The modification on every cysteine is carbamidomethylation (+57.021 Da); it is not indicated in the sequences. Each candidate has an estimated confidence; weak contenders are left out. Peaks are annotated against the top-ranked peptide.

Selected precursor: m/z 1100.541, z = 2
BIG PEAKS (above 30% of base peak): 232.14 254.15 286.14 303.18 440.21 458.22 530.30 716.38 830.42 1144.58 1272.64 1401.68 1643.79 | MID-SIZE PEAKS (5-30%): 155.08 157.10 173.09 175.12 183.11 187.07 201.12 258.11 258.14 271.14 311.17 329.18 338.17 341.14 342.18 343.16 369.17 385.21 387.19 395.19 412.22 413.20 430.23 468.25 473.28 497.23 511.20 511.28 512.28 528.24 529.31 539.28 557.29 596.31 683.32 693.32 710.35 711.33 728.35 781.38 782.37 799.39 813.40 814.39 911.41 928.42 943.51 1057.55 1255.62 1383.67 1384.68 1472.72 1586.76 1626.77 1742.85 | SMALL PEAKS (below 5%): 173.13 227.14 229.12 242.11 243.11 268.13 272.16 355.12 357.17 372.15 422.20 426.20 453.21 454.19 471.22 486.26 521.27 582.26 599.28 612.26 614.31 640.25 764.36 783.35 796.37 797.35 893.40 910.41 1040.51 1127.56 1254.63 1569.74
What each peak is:
| m/z | ion |
|---|---|
| 175.12 | y1 |
| 232.14 | y2 |
| 303.18 | y3 |
| 473.28 | y4 |
| 530.30 | y5 |
| 716.38 | y6 |
| 830.42 | y7 |
| 943.51 | y8 |
| 1057.55 | y9 |
| 1144.58 | y10 |
| 1272.64 | y11 |
| 1401.68 | y12 |
| 1472.72 | y13 |
| 1586.76 | y14 |
| 1643.79 | y15 |
| 1742.85 | y16 |
| 173.09 | b2 |
| 272.16 | b3 |
| 329.18 | b4 |
| 458.22 | b5 |
| 557.29 | b6 |
| 614.31 | b7 |
| 728.35 | b8 |
| 799.39 | b9 |
| 813.40 | y7-NH3 |
| 1127.56 | y10-NH3 |
| 1254.63 | y11-H2O |
| 1255.62 | y11-NH3 |
| 1383.67 | y12-H2O |
| 1569.74 | y14-NH3 |
| 1626.77 | y15-NH3 |
| 155.08 | b2-H2O |
| 254.15 | b3-H2O |
| 311.17 | b4-H2O |
| 440.21 | b5-H2O |
| 539.28 | b6-H2O |
| 596.31 | b7-H2O |
| 710.35 | b8-H2O |
| 711.33 | b8-NH3 |
| 781.38 | b9-H2O |
| 782.37 | b9-NH3 |
| 910.41 | b10-H2O |
| 911.41 | b10-NH3 |
| 430.23 | a5 |
| 157.10 | internal VG |
| 173.13 | internal TV-CO |
| 183.11 | internal TV-H2O |
| 187.07 | internal GE |
| 201.12 | internal TV |
| 229.12 | internal EV |
| 243.11 | internal GNA |
| 258.14 | internal TVG |
| 268.13 | internal VGE-H2O |
| 271.14 | internal VGN |
| 286.14 | internal VGE |
| 342.18 | internal NIN |
| 343.16 | internal GEVG |
| 372.15 | internal GNAE |
| 385.21 | internal VGEV |
| 387.19 | internal TVGE |
Ranked matches: {"ATVGEVGNAEQSNINWGK[+42.0106]AGR": "99%"}
Modifications: acetylation on K18
Chemical formula: C92H146N30O33
Monoisotopic mass: 2199.0669 Da
Share of listed intensity explained: 84%
Cleavages seen: 19 of 20
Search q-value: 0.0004
Protein's organism: Streptomyces coelicolor
Order not shown by the fragments: A1-T2

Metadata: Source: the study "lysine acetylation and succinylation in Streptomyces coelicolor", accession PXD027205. Species: Streptomyces coelicolor. The study maps lysine acetylation and succinylation in Streptomyces coelicolor and tests how deleting the sirtuin-type deacylases CobB1 and CobB2 changes them. Wild type was profiled for the acetylome, and wild type, ∆SccobB1 and ∆SccobB2 were quantified in three biological replicates after antibody enrichment of acetylated or succinylated peptides. Protein digestion was performed with trypsin. Instrument = Q Exactive HF-X; fragmentation = HCD.